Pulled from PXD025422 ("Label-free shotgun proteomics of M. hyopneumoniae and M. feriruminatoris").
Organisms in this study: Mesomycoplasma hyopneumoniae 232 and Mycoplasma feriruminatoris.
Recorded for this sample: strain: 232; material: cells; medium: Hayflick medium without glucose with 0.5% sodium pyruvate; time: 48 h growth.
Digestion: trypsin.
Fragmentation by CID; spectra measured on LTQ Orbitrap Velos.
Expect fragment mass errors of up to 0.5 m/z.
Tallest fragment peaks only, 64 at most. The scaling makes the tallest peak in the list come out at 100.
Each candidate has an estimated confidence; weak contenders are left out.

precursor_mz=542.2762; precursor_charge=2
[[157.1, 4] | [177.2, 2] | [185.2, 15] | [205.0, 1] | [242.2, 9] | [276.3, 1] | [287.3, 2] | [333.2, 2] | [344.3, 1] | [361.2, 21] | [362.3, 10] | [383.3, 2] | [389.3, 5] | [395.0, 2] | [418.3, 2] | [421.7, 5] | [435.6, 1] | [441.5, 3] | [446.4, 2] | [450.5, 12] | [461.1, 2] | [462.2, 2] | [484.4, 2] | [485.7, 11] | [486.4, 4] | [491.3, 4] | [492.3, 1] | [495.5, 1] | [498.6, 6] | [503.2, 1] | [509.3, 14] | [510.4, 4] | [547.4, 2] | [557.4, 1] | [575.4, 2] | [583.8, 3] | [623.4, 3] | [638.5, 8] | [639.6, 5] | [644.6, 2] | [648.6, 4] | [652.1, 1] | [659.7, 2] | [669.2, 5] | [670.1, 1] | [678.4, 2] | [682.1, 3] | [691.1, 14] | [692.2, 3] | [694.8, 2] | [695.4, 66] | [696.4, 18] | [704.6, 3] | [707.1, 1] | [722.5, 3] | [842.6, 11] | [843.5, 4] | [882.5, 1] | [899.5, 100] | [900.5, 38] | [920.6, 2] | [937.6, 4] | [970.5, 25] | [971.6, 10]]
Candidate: IAGFGEFSQK - 0.99
Theoretical neutral mass: 1082.5397 Da | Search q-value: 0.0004 | Source protein: Glycerol-3-phosphate dehydrogenase (glpD, Q5ZZV1) | Protein's organism: Mesomycoplasma hyopneumoniae | Residues whose order the peaks leave open: S8-Q9
Annotated peaks: y3 +SQK = 362.3 | y4 +F = 509.3 | y5 +E = 638.5 | y6 +G = 695.4 | y7 +F = 842.6 | y7²⁺ = 421.7 | y8 +G = 899.5 | y8²⁺ = 450.5 | y9 +A = 970.5 | y9²⁺ = 485.7 | b2 +IA = 185.2 | b3 +G = 242.2 | b4 +F = 389.3 | b5 +G = 446.4 | b7 +EF = 722.5 | b9 +SQ = 937.6 | y4-H2O = 491.3 | a2 = 157.1 | a4 = 361.2 | a5 = 418.3 | y4 13C = 510.4 | y6 13C = 696.4 | y7 13C = 843.5 | y8 13C = 900.5 | y9 13C = 971.6